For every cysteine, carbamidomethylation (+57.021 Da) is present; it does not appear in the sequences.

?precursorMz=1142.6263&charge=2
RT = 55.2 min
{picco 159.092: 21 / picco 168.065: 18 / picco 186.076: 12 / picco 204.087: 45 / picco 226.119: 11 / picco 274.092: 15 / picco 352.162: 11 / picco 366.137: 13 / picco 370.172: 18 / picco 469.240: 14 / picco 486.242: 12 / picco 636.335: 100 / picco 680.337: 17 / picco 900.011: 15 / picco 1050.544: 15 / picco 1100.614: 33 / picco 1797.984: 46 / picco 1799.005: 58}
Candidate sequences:
1. VTAGSAPVSMALVTIHIPQYTK (toss-up)
Neutral mass: 2283.238 Da
Peak identities: y5 (636.335); y16 (1797.984); y9 (1100.614); b6-H2O (469.240); int PVSMA (486.242); int PQ (226.119)

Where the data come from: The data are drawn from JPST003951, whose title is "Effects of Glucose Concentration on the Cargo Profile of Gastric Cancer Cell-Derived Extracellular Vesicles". Sample species: Mus musculus. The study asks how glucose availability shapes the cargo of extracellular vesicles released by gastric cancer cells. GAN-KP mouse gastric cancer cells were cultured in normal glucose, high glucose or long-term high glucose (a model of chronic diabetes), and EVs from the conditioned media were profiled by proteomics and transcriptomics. Conditions of this sample: strain: GAN-KP gastric cancer cells; material: extracellular vesicles from conditioned medium. Proteolysis: trypsin. Spectrometer: Q Exactive.